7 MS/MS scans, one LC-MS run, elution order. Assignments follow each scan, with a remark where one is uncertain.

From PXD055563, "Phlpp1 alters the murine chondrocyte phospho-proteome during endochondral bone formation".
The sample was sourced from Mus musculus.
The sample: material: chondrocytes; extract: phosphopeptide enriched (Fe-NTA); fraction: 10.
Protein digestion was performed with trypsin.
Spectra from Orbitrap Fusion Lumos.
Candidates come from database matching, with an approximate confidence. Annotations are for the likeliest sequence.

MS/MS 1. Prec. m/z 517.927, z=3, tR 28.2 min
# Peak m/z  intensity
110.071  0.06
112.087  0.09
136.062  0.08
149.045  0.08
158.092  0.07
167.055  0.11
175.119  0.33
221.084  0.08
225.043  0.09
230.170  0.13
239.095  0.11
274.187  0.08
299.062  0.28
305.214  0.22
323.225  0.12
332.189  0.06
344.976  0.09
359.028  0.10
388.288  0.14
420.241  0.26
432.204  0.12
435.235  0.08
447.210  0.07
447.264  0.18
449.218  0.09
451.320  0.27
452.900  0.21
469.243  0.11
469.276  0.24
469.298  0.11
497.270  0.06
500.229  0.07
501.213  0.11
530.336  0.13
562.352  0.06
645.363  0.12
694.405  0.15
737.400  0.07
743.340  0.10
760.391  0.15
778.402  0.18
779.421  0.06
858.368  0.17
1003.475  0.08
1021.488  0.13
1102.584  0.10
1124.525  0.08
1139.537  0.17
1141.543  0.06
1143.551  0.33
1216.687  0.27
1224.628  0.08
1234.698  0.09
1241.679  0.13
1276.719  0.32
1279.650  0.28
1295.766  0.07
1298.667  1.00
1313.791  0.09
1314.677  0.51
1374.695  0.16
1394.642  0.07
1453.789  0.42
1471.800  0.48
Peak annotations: 451.320 is y1 +K[TMTpro]; 694.405 is y3 +NE; 743.340 is b3 +[TMTpro]-RS[Phospho]D; 858.368 is b4 +D; 562.352 is y2-18; 530.336 is b2-98; 645.363 is b3-98; 760.391 is b4-98; 1003.475 is b6-98; 112.087 is immonium R-17; 305.214 is cleaved tag
Peptide matches:
1. [TMTpro]-RS[Phospho]DDNEK[TMTpro] - 0.90
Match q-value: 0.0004 | From protein: Adenylate kinase 2, mitochondrial (Ak2, Q9WTP6) | Residues: 175-181 | Observed mass: 1550.759 Da

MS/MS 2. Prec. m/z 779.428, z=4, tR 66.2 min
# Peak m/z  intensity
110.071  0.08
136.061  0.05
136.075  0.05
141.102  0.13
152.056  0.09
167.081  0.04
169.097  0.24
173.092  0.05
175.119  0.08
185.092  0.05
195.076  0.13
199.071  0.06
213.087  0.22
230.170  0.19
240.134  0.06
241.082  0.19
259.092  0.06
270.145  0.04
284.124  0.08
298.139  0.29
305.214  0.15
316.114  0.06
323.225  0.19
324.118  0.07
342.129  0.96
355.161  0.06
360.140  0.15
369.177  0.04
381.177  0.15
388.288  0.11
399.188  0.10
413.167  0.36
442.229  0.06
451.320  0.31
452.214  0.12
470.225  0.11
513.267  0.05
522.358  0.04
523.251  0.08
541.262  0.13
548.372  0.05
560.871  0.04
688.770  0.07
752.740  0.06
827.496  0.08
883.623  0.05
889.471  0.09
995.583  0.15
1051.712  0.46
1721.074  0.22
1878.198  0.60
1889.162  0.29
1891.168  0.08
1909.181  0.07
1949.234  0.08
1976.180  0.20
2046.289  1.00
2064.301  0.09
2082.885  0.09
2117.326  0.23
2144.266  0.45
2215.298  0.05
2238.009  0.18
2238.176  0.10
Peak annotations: 451.320 is y1 +K[TMTpro]; 883.623 is y2 +K[TMTpro]; 1051.712 is y4 +PA; 1976.180 is y9; 2144.266 is y11 +PA; 2215.298 is y12 +A; 259.092 is b2 +[Acetyl]-SE; 360.140 is b3 +T; 560.871 is y5-98^2; 1878.198 is y9-98; 1949.234 is y10-98; 2046.289 is y11-98; 2117.326 is y12-98; 241.082 is b2-18; 342.129 is b3-18; 413.167 is b4-18; 141.102 is int(AP-28); 169.097 is int(AP); 173.092 is int(TA); 240.134 is int(APA); 270.145 is int(TAP); 298.139 is int(PAE); 369.177 is int(APAE); 399.188 is int(ETAP); 470.225 is int(PAETA); 541.262 is int(PAETAA); 305.214 is cleaved tag
Peptide matches:
1. [Acetyl]-SETAPAETAAPAPVEK[TMTpro]S[Phospho]PAK[TMTpro]K[TMTpro] - 0.99
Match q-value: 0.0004 | Observed mass: 3113.683 Da

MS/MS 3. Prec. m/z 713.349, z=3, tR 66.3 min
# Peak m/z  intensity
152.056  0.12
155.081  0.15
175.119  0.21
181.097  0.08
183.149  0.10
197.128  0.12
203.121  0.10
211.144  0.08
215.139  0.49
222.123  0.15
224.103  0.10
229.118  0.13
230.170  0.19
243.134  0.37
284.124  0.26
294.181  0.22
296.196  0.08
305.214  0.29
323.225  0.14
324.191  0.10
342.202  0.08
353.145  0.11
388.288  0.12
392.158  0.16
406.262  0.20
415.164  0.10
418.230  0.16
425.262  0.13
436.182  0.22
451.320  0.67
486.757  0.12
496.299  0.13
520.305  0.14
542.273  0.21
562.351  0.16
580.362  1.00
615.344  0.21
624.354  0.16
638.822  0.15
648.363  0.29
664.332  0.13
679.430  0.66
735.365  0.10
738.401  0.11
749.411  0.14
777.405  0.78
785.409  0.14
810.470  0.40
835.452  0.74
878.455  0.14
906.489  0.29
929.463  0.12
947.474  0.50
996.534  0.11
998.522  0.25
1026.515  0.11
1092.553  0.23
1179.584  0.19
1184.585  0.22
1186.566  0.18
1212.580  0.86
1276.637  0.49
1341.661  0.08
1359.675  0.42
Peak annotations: 451.320 is y1 +K[TMTpro]; 580.362 is y2 +E; 679.430 is y3 +V; 810.470 is y4 +M; 996.534 is y6 +GE; 406.262 is b1 +[TMTpro]-T; 520.305 is b2 +N; 648.363 is b3 +Q; 777.405 is b4 +E; 878.455 is b5 +T; 562.351 is y2-18; 947.474 is b6-98; 749.411 is a4; 284.124 is int(PGE); 415.164 is int(PGEM); 305.214 is cleaved tag
Peptide matches:
1. [TMTpro]-TNQETS[Phospho]PGEMVEK[TMTpro] - 0.98
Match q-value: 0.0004 | From protein: DENN domain containing 4A (Dennd4a, E9Q8V6) | Residues: 1048-1060 | Observed mass: 2137.025 Da

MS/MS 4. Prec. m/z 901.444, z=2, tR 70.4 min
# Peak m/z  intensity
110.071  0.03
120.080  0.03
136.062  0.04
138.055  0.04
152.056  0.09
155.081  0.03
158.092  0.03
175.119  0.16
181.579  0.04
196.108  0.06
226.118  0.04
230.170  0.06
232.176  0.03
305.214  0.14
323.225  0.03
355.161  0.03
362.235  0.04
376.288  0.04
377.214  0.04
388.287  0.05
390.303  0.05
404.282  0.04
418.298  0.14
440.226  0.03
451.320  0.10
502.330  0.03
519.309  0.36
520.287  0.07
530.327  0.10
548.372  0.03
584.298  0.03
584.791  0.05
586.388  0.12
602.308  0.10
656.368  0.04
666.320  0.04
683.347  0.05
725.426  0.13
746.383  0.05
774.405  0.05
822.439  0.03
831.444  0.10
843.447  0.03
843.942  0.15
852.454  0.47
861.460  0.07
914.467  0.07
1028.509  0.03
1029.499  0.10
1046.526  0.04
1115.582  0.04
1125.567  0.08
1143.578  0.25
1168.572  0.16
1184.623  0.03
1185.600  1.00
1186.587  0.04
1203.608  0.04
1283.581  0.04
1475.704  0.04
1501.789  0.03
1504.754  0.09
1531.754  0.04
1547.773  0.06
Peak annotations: 175.119 is y1 +R; 1283.581 is y10; 404.282 is b1 +[TMTpro]-V; 519.309 is b2 +D; 1184.623 is b8; 158.092 is y1-17; 520.287 is y4-98; 746.383 is y6-98; 1185.600 is y10-98; 584.298 is b8-17^2; 376.288 is a1; 852.454 is p-98^2; 155.081 is int(PG); 440.226 is int(PGER); 666.320 is int(PGERPE); 305.214 is cleaved tag
Peptide matches:
1. [TMTpro]-VDPGERPES[Phospho]YLR - 0.90
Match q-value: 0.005 | From protein: Zinc transporter ZIP6 (Slc39a6, Q8C145) | Residues: 494-505 | Observed mass: 1800.873 Da

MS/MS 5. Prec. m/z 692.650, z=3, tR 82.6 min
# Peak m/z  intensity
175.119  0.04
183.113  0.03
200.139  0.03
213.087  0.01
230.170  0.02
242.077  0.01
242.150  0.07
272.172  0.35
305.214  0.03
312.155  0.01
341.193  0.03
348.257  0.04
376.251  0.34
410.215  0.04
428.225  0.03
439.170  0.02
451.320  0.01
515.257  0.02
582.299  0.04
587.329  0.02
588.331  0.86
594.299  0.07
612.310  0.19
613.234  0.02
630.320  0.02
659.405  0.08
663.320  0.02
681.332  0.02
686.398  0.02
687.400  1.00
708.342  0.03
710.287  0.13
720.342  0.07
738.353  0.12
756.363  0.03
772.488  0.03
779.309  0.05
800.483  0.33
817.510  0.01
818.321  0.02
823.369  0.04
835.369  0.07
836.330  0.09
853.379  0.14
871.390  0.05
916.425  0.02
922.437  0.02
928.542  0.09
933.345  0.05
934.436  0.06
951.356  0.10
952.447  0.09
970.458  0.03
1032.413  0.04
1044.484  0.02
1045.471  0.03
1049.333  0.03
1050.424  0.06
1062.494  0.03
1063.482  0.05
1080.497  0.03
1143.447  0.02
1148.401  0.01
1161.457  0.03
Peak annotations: 175.119 is y1 +R; 272.172 is y2 +P; 439.170 is y3 +S[Phospho]; 613.234 is y5 +SS; 710.287 is y6 +P; 1049.333 is y9 +DGS[Phospho]; 1148.401 is y10 +V; 376.251 is b1 +[TMTpro]-A; 588.331 is b3 +PD; 687.400 is b4 +V; 800.483 is b5 +L; 928.542 is b6 +Q; 341.193 is y3-98; 428.225 is y4-98; 515.257 is y5-98; 612.310 is y6-98; 779.309 is y7-98; 836.330 is y8-98; 951.356 is y9-98; 1050.424 is y10-98; 348.257 is a1; 659.405 is a4; 772.488 is a5; 213.087 is int(PD); 242.150 is int(LQ); 312.155 is int(PDV); 305.214 is cleaved tag
Peptide matches:
1. [TMTpro]-APDVLQVDGS[Phospho]PSSS[Phospho]PR - 0.98
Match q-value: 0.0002 | From protein: Cut-like homeobox 1 (Cux1, H3BLJ7) | Residues: 54-69 | Observed mass: 2074.928 Da

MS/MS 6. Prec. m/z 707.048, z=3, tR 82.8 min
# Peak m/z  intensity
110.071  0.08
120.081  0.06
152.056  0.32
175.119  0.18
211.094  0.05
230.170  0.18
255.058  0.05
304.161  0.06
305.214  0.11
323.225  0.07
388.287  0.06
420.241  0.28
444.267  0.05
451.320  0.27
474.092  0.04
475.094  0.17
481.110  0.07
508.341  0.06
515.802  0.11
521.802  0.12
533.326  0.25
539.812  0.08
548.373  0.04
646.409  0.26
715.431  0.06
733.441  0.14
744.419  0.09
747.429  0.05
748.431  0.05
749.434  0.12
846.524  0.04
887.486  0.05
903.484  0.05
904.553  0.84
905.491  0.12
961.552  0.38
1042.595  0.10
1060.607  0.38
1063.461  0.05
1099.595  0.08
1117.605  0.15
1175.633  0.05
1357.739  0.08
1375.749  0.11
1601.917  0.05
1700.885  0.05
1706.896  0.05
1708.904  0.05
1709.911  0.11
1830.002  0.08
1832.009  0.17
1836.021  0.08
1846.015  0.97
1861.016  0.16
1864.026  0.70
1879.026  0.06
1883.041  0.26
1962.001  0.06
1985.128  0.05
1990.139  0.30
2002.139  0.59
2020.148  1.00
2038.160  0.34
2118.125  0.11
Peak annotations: 175.119 is y1 +R; 304.161 is y2 +E; 904.553 is y5 +PAK[TMTpro]; 420.241 is b1 +[TMTpro]-D; 533.326 is b2 +L; 646.409 is b3 +I; 733.441 is b4 +S; 846.524 is b5 +L; 961.552 is b6 +D; 444.267 is y5-17^2; 1060.607 is y7-98; 1175.633 is y8-98; 1375.749 is y10-98; 1601.917 is y12-98; 715.431 is b4-18; 1117.605 is b8-98; 305.214 is cleaved tag
Peptide matches:
1. [TMTpro]-DLISLDSS[Phospho]PAK[TMTpro]ER - 0.95
From protein: Transcription factor SOX-13 (Sox13, Q04891) | Residues: 371-383 | Observed mass: 2118.122 Da

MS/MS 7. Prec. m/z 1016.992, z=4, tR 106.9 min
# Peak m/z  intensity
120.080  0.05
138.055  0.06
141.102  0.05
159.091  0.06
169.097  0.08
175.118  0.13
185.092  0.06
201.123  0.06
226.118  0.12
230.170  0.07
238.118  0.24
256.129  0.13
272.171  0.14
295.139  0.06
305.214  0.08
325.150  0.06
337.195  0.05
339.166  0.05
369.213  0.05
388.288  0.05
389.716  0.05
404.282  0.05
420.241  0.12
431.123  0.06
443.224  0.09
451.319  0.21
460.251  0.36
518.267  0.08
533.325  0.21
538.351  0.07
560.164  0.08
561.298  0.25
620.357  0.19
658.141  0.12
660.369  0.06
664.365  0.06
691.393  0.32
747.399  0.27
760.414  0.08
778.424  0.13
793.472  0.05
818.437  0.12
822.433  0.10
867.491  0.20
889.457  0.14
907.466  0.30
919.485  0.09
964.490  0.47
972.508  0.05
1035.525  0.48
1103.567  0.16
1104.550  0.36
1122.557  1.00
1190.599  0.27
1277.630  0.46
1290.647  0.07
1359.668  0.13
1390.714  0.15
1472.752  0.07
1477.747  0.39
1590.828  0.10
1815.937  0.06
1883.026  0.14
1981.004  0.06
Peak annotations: 175.118 is y1 +R; 460.251 is y4 +PST; 561.298 is y5 +T; 660.369 is y6 +V; 747.399 is y7 +S; 818.437 is y8 +A; 919.485 is y9 +T; 1103.567 is y11 +SP; 1190.599 is y12 +S; 1277.630 is y13 +S; 1390.714 is y14 +L; 1477.747 is y15 +S; 1590.828 is y16 +L; 1815.937 is y18 +PQ; 420.241 is b1 +[TMTpro]-D; 533.325 is b2 +I; 620.357 is b3 +S; 691.393 is b4 +A; 778.424 is b5 +S; 907.466 is b6 +E; 964.490 is b7 +G; 1035.525 is b8 +A; 1122.557 is b9 +S; 1290.647 is b11 +PA; 443.224 is y4-17; 760.414 is b5-18; 889.457 is b6-18; 1104.550 is b9-18; 1359.668 is b12-18; 1472.752 is b13-18; 141.102 is int(PA-28); 169.097 is int(PA); 185.092 is int(SP); 201.123 is int(IS); 226.118 is int(PQ); 238.118 is int(ASP-18); 256.129 is int(ASP); 369.213 is int(PASL); 305.214 is cleaved tag
Peptide matches:
1. [TMTpro]-DISASEGASPASLMAMGTTS[Phospho]PQLSLSSSPTASVTPSTR - 0.50
2. [TMTpro]-DISASEGASPAS[Phospho]LMAMGTTSPQLSLSSSPTASVTPSTR - 0.35
3. [TMTpro]-DISASEGASPASLMAMGT[Phospho]TSPQLSLSSSPTASVTPSTR - 0.05
4. [TMTpro]-DISASEGASPASLMAMGTT[Phospho]SPQLSLSSSPTASVTPSTR - 0.05
Positional isomers that this scan does not fully resolve.
From protein: Cytospin-A (Specc1l, Q2KN98) | Residues: 955-992 | Observed mass: 4063.939 Da